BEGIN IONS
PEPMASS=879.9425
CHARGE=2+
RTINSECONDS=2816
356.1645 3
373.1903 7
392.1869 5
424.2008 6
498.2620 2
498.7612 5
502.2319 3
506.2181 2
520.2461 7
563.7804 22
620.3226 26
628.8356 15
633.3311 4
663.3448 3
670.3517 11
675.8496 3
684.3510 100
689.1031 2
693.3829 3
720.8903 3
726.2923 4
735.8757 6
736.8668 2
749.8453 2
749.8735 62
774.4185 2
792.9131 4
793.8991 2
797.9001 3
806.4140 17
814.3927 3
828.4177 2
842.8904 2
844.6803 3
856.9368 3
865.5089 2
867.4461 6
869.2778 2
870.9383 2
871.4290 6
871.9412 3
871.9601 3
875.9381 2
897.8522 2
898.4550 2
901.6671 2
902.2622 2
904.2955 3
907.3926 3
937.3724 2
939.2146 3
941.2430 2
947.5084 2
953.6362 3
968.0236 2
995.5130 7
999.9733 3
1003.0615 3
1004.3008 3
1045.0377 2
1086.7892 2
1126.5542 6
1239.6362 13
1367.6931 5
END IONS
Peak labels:
392.1869	y3
520.2461	y4
633.3311	y5
736.8668	y12(2+)
424.2008	b3
693.3829	b5
867.4461	b7
995.5130	b8
498.2620	b8(2+)
1126.5542	b9
563.7804	b9(2+)
1239.6362	b10
620.3226	b10(2+)
1367.6931	b11
684.3510	b11(2+)
749.8735	b12(2+)
806.4140	b13(2+)
502.2319	y4-H2O
797.9001	b13-NH3(2+)
870.9383	precursor-H2O(2+)
871.4290	precursor-NH3(2+)
373.1903	int(QML)
Putative peptide: (ac)-MLHLRSSQMLQMLE
Confidence: 99%
Modified residues: acetylation on the N-terminus | Molecular formula: C74H127N21O22S3 | Calculated monoisotopic mass: 1757.8627 Da | Error: +4.4 ppm | Bond coverage: 10 of 13 | Protein match: Glycine N-acyltransferase-like protein (Gm4952, Q5FW57) | Taxon: Mus musculus | Stretches of unproven order: M1-L2, L4-R5

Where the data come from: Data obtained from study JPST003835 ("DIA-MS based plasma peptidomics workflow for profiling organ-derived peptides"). Sample: Mus musculus. Proteolytic digestion was not part of the sample preparation. Mass spectrometer used: timsTOF HT.